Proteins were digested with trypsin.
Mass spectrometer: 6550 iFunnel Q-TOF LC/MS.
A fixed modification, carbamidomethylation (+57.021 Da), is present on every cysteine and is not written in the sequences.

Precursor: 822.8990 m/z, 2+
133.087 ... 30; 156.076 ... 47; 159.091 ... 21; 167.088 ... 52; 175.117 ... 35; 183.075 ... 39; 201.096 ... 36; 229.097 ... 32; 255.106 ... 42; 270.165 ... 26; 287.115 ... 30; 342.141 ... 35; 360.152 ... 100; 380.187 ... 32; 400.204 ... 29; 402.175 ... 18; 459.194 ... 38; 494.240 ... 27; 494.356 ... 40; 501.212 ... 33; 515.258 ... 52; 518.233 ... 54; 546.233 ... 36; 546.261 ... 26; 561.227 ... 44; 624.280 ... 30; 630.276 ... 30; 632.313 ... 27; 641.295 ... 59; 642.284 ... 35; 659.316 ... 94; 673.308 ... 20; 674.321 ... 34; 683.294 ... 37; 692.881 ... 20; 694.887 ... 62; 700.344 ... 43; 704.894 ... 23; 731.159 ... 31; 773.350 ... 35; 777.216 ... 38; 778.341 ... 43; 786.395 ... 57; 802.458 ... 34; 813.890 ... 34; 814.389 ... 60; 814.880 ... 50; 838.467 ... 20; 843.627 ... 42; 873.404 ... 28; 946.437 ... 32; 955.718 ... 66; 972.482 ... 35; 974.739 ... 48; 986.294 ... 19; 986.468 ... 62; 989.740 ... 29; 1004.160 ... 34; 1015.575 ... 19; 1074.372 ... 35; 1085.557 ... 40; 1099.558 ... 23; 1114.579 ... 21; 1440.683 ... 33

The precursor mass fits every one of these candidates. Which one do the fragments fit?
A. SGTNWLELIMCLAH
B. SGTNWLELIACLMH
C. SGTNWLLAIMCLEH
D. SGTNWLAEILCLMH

The answer is D. Totals of matched b and y ions: 7 for A, 10 for B, 8 for C and 13 for D.

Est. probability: 99%
Fragment assignments: 156.076 y1; 159.091 W immonium; 287.115 y2; 342.141 b4-H2O; 360.152 b4; 400.204 y3; 402.175 internal TNW; 459.194 internal GTNW; 515.258 internal TNWL; 518.233 a5; 546.233 b5; 641.295 b6-H2O; 642.284 b6-NH3; 659.316 b6; 673.308 y5; 700.344 y11++; 786.395 y6; 813.890 precursor-H2O++; 814.389 precursor-NH3++; 972.482 b9; 986.468 y8; 1085.557 b10; 1099.558 y9